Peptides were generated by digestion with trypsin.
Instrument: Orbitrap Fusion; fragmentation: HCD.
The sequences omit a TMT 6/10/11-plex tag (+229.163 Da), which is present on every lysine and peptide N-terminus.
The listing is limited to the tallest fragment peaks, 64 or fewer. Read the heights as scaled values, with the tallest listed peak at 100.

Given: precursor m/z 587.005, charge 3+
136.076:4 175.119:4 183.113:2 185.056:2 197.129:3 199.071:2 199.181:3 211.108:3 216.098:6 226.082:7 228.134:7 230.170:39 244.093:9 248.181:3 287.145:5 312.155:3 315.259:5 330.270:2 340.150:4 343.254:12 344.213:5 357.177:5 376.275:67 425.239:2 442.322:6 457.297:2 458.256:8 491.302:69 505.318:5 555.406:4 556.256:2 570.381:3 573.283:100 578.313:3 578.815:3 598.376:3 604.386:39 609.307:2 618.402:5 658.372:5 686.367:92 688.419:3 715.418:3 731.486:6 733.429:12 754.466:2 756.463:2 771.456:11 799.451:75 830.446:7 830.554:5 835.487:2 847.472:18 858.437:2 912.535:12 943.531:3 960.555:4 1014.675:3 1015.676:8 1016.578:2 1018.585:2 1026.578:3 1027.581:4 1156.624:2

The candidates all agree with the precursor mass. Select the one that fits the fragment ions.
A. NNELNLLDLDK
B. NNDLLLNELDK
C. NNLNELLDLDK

B, that is, NNDLLLNELDK.

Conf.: 99%
Peak annotations:
- 573.283: b3
- 686.367: b4
- 799.451: b5
- 491.302: y2
- 376.275: y1
- 604.386: y3
- 230.170: intact tag
- 847.472: y5
- 912.535: b6
- 733.429: y4
- 771.456: a5
- 244.093: int NE
- 458.256: b2
- 226.082: int NE-H2O
- 228.134: int LN
- 830.446: y5-NH3
- 216.098: int NE-CO
- 658.372: a4
- 344.213: b1
- 357.177: int LNE
- 960.555: y6
- 1027.581: b7 isotope
- 715.418: y4-H2O
- 1026.578: b7
- 943.531: y6-NH3
- 556.256: b3-NH3